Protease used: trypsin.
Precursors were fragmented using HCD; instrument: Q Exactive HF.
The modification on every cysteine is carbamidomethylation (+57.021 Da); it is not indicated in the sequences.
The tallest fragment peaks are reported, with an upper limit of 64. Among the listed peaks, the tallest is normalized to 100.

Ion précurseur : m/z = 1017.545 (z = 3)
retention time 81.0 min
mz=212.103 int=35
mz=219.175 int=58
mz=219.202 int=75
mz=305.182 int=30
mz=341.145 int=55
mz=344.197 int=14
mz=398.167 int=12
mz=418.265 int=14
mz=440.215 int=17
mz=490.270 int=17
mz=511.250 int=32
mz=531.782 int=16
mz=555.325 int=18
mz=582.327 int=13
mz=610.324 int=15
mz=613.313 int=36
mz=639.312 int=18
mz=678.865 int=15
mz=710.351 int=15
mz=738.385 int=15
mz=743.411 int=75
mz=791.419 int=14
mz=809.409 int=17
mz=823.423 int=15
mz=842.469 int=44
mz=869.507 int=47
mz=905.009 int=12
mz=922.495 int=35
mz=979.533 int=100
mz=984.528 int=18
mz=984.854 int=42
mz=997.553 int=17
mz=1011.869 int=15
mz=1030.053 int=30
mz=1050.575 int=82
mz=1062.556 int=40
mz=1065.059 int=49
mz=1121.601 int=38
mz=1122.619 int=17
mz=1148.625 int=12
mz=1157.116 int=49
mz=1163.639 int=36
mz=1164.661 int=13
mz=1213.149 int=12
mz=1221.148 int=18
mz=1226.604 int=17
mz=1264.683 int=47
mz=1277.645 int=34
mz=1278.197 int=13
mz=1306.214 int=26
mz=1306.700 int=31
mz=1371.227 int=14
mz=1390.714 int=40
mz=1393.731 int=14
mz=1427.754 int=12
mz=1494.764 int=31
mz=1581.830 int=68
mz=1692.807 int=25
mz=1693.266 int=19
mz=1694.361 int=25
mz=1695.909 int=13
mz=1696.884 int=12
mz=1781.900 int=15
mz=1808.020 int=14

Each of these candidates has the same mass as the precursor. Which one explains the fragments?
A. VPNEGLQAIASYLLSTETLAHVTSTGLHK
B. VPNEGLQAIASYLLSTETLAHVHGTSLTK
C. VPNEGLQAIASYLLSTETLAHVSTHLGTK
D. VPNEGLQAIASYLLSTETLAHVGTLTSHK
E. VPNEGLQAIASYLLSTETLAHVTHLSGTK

It is C, VPNEGLQAIASYLLSTETLAHVSTHLGTK.

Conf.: firm
What each peak is: 212.103 (internal-PN), 305.182 (y3), 341.145 (internal-PNE), 398.167 (internal-PNEG), 418.265 (y4), 440.215 (b4), 490.270 (y9++), 511.250 (internal-PNEGL), 555.325 (y5), 582.327 (y11++), 610.324 (b6), 639.312 (internal-PNEGLQ), 738.385 (b7), 743.411 (y7), 791.419 (y15++), 809.409 (b8), 842.469 (y8), 922.495 (b9), 979.533 (y9), 1011.869 (precursor-NH3+++), 1050.575 (y10), 1062.556 (b11-H2O), 1065.059 (y20++), 1121.601 (y21++), 1148.625 (y22-NH3++), 1157.116 (y22++), 1163.639 (y11), 1221.148 (y23++), 1226.604 (b12-NH3), 1264.683 (y12), 1306.214 (y25++), 1393.731 (y13), 1427.754 (y27++), 1494.764 (y14), 1581.830 (y15), 1808.020 (y17)